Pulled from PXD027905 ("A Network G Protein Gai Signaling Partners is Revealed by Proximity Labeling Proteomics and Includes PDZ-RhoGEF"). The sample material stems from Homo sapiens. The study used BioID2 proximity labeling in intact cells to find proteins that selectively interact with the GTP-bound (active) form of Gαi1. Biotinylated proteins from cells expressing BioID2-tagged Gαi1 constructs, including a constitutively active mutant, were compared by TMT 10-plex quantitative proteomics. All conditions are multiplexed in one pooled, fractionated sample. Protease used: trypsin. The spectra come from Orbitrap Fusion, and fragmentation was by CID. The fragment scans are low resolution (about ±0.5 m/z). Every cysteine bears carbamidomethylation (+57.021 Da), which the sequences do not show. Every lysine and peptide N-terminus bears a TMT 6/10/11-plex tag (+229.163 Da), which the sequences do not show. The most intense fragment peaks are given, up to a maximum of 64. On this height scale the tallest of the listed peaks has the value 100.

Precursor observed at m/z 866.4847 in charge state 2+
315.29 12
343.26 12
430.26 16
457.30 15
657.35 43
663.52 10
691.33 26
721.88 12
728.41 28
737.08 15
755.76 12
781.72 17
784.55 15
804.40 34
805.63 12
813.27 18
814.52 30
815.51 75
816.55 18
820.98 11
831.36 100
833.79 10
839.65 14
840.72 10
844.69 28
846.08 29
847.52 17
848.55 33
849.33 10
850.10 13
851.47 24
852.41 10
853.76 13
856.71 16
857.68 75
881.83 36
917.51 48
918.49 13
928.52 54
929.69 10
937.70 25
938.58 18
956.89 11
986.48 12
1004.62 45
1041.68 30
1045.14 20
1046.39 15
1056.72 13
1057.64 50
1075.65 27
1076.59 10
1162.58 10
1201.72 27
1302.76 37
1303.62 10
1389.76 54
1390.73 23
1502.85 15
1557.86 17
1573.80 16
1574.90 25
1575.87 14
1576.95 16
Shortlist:
1) LSTCLLSAPSGIQR: confident, 99%
Formula: C71[13C]4H131N20[15N]O23S
Monoisotopic mass: 1730.9552 Da
Intensity explained: 52%
Cleavages seen: 9 of 13
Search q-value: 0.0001
Protein: Rho guanine nucleotide exchange factor 40 (ARHGEF40, Q8TER5)
Residues: 162-175
Taxon: Homo sapiens
Measured neutral mass: 1730.955 Da
Assigned peaks:
657.35 y(6)
728.41 y(7)
815.51 y(8)
928.52 y(9)
1041.68 y(10)
1201.72 y(11)
1302.76 y(12)
1389.76 y(13)
343.26 b(1)
430.26 b(2)
691.33 b(4)
804.40 b(5)
917.51 b(6)
1004.62 b(7)
1075.65 b(8)
1557.86 b(13)
1057.64 b(8)-H2O
315.29 a(1)
857.68 precursor-H2O^2
816.55 y(8) iso1
918.49 b(6) iso1
929.69 y(9) iso1
1076.59 b(8) iso1
1303.62 y(12) iso1
1390.73 y(13) iso1